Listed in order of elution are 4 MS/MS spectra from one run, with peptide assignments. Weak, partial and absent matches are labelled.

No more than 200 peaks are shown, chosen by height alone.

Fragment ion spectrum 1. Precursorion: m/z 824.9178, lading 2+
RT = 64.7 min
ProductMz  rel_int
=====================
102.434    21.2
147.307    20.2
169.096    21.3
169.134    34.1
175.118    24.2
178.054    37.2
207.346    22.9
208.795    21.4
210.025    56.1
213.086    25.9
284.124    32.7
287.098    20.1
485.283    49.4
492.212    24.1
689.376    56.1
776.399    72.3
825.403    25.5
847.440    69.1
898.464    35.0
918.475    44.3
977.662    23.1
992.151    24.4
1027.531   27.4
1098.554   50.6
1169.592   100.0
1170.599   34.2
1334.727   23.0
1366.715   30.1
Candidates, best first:
1) APDPVAAETAAQGPTPR (90%)
Error: -0.4 ppm; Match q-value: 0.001; Order taken from the database: A1-P2, P4-V5, A7-E8, T9-P16
Peak identities:
1169.592 → y12+
1098.554 → y11+
898.464 → y9+
1170.599 → y12+ isotope
284.124 → b3+
175.118 → y1+
169.096 → b2+

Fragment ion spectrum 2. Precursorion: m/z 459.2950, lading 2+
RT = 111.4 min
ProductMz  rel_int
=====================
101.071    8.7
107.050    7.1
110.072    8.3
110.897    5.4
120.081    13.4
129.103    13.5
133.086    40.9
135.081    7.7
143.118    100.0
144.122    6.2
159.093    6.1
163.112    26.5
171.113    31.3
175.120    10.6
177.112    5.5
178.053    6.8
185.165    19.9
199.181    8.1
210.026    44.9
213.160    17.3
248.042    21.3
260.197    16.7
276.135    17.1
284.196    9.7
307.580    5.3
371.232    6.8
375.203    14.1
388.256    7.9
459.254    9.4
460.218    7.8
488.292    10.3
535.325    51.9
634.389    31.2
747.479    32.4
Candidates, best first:
1) GILVFQLK (99%)
Error: +0.9 ppm; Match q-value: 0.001; Order taken from the database: G1-I2, L7-K8
Peak identities:
143.118 → a2+
535.325 → y4+
747.479 → y6+
171.113 → b2+
634.389 → y5+
185.165 → internal LV-CO
213.160 → internal LV
276.135 → internal FQ
260.197 → y2+
375.203 → internal VFQ
129.103 → y1-H2O+
120.081 → immonium F
284.196 → b3+
101.071 → immonium Q
388.256 → y3+
371.232 → y3-NH3+
144.122 → a2+ isotope

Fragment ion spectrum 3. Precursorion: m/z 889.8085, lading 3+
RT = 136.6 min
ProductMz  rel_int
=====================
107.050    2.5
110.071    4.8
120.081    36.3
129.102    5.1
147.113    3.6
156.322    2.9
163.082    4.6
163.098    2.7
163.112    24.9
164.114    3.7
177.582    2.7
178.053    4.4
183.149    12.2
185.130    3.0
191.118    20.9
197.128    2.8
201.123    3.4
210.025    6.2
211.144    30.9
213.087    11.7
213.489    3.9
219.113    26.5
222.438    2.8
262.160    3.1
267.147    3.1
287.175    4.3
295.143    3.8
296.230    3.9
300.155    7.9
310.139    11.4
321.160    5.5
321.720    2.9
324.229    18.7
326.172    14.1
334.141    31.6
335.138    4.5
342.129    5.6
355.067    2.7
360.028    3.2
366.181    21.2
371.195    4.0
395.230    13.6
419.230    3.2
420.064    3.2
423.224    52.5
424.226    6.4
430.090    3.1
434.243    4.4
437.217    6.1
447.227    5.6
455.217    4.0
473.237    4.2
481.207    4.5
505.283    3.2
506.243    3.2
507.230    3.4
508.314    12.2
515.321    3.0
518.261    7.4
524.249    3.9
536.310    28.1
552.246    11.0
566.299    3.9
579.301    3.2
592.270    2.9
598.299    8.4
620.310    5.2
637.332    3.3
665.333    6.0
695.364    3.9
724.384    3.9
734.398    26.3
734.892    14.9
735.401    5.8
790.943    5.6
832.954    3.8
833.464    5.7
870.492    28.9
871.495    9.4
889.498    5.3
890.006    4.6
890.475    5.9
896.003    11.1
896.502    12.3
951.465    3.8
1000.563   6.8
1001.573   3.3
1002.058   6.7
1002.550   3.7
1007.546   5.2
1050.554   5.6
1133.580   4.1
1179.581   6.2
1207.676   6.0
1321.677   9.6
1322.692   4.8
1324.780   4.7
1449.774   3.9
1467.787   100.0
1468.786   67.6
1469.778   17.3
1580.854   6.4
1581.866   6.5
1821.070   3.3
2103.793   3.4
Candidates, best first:
1) AFFADLPDPLIPYSLHPELLEAAK (99%)
Error: +1.5 ppm; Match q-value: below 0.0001; Order taken from the database: A1-F2, P7-D8, P9-L10, P12-Y13, S14-L15, P17-A23
Peak identities:
1467.787 → y13+
1468.786 → y13+ isotope
423.224 → internal LPDP
120.081 → immonium F
334.141 → internal FAD
211.144 → internal LP
870.492 → y8+
536.310 → internal PDPLI
219.113 → b2+
734.398 → y13++
366.181 → b3+
191.118 → a2+
324.229 → internal PLI
1469.778 → y13+ 2nd isotope
326.172 → internal DLP
896.502 → y16++ isotope
183.149 → internal LP-CO
213.087 → internal PD
310.139 → internal PDP
896.003 → y16++
552.246 → b5+
871.495 → y8+ isotope
598.299 → internal PYSLH
300.155 → internal ADL
1002.058 → y18++
1581.866 → y14+ isotope
1580.854 → y14+
424.226 → internal LPDP isotope
437.217 → b4+
1207.676 → y11+
665.333 → b6+
790.943 → y14++
447.227 → internal FADL
1007.546 → y9+
129.102 → y1-H2O+
110.071 → immonium H
481.207 → internal FFAD
524.249 → a5+
1449.774 → y13-H2O+
295.143 → internal FF
147.113 → y1+
201.123 → y2-NH3+
637.332 → a6+
267.147 → internal FF-CO

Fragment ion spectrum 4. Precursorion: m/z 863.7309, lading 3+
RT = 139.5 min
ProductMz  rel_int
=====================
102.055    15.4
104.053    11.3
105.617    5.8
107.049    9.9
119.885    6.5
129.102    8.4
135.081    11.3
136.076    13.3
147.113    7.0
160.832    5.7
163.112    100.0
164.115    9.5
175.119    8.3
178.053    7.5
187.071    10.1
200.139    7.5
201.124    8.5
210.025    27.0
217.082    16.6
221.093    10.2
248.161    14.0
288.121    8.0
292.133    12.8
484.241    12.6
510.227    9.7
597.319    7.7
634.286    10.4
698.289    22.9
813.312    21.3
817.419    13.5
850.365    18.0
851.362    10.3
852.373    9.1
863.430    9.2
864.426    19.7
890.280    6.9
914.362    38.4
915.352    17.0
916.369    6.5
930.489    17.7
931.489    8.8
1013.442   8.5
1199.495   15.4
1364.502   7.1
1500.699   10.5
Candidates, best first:
1) YGLPDSLAILSEMGEVTDGMM[Oxidation]DTK (75%)
2) YGLPDSLAILSEMGEVTDGM[Oxidation]MDTK (10%)
Too few site-determining ions to place the modification firmly.
Peak identities (first sequence):
914.362 → y8+
698.289 → y6+
813.312 → y7+
850.365 → y8-CH4SO+
930.489 → b9+
102.055 → immonium E
1199.495 → y11+
248.161 → y2+
817.419 → b8+
136.076 → immonium Y
484.241 → internal PDSLA
104.053 → immonium M
634.286 → y6-CH4SO+
851.362 → y8-CH4SO+ isotope
221.093 → b2+
510.227 → y4+
852.373 → y8-CH4SO+ 2nd isotope
931.489 → b9+ isotope
1013.442 → y9+
129.102 → y1-H2O+
147.113 → y1+

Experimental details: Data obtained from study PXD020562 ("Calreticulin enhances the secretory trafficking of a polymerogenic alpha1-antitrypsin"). The biological material was derived from Homo sapiens. Sample conditions: strain: Huh7.5; material: hepatoma cells; treatment: transfected with eYFP-ATZ; extract: GFP-Trap pull-down of eYFP-ATZ. Peptides were generated by digestion with trypsin. Fragmentation was done with HCD.